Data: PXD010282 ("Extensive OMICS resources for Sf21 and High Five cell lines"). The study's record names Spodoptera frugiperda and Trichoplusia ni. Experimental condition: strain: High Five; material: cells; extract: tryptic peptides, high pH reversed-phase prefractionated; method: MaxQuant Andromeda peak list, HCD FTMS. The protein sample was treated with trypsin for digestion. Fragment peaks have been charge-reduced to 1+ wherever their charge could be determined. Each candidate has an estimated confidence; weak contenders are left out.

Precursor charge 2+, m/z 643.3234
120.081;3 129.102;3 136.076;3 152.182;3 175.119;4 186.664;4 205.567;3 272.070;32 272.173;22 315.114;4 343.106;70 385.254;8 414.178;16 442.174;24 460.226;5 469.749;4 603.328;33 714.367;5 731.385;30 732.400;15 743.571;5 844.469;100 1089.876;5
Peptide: C(cam)Q(-nh3)AVLQSMLPR - 75%
Peak labels: 175.12 is y1 | 272.17 is y2 | 385.25 is y3 | 603.33 is y5 | 731.39 is y6 | 844.47 is y7 | 272.07 is b2 | 343.11 is b3 | 442.17 is b4 | 315.11 is a3 | 414.18 is a4